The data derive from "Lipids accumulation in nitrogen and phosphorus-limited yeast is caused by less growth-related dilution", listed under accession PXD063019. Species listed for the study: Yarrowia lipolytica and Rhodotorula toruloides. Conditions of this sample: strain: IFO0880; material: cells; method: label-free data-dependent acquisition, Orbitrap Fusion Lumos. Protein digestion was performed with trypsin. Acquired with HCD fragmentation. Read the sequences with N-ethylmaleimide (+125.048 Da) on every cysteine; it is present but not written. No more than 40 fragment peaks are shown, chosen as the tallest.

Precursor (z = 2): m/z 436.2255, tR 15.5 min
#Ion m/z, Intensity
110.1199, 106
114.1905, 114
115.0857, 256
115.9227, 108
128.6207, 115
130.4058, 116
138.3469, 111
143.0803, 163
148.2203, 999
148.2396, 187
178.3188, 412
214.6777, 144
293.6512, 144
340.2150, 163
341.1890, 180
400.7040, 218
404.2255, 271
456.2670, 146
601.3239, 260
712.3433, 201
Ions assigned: y3 at 341.1890; y5 at 601.3239; y7^2 at 400.7040; b2 at 143.0803; y6-NH3 at 712.3433; a2 at 115.0857; p-CH4SO^2 at 404.2255
Best candidate: AAQM[Oxidation]IGHK
Probability correct: 90%
Could also be: AAQMIGH[Oxidation]K, 5%
The peaks do not settle the modification site.
Modified residues: oxidation on M4
Formula: C36H62N12O11S
Calculated mass: 870.4382 Da
Error: -2.0 ppm
Intensity explained: 35%
Bond coverage: 4 of 7
Cleavage: one end was not made by the enzyme
Order not fixed by the main ion series: M4-I5, G6-K8